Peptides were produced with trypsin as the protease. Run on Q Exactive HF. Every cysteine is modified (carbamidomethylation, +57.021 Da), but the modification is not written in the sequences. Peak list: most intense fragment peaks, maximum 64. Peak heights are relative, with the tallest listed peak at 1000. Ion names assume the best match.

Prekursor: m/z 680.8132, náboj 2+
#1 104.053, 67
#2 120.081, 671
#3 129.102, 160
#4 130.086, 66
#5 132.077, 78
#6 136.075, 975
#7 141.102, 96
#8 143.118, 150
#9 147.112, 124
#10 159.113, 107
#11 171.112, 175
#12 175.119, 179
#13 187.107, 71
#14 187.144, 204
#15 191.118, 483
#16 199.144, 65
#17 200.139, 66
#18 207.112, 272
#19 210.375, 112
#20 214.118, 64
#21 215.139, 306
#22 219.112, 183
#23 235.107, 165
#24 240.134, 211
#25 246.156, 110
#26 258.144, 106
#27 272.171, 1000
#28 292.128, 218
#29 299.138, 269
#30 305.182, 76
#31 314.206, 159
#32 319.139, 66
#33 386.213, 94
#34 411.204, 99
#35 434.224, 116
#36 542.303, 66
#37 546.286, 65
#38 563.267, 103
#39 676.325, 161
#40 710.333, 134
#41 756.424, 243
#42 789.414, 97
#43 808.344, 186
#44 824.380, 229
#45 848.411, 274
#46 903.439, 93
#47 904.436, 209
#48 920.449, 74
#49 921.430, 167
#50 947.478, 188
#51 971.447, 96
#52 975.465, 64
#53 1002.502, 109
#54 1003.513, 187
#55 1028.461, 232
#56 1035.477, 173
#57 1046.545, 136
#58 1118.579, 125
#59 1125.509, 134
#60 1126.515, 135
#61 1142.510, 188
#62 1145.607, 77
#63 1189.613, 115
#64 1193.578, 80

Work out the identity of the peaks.
120.08: immonium F
191.12: a2
1028.46: y9
824.38: y7
1142.51: y10
219.11: b2
129.10: y1-H2O
710.33: y6
147.11: y1
434.22: y4
563.27: y5
971.45: y8
305.18: y3
130.09: y1-NH3
319.14: internal FNG

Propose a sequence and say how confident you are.
AFNGFNFEEGTK
How sure: very strong, 99%